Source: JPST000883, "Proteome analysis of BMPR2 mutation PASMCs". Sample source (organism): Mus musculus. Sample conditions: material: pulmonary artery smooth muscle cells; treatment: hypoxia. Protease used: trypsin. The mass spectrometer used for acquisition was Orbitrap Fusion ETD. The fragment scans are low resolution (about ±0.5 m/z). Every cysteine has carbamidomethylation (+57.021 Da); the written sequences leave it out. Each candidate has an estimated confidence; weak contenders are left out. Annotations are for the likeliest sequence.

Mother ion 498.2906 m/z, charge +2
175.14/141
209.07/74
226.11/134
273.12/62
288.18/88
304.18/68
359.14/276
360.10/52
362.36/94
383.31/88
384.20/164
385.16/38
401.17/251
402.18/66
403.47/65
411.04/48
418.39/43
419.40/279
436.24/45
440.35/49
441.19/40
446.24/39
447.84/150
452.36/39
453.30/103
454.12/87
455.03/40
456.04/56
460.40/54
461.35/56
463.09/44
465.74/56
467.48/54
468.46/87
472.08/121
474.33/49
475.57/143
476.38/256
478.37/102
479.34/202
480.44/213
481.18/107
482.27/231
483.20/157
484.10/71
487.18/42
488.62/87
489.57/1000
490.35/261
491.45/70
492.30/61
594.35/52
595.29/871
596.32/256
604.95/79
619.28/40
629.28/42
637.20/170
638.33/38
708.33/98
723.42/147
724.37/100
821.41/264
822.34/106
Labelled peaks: 175.14 [y1 +R], 288.18 [y2 +I], 359.14 [y3 +A], 595.29 [y5 +VH], 723.42 [y6 +K], 362.36 [y6 2+], 419.40 [y7 2+ +N], 447.84 [y8 2+ +G], 273.12 [b3 +TGN], 401.17 [b4 +K], 637.20 [b6 +VH], 708.33 [b7 +A], 821.41 [b8 +I], 384.20 [b4-NH3], 482.27 [b5-H2O], 619.28 [b6-H2O], 489.57 [p-H2O 2+], 360.10 [y3 M+1], 385.16 [b4-NH3 M+1], 402.18 [b4 M+1], 596.32 [y5 M+1], 638.33 [b6 M+1], 822.34 [b8 M+1]
Putative peptide: TGNKVHAIR (prob. 0.99)
Error: -0.6 ppm; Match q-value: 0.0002; Protein's organism: Mus musculus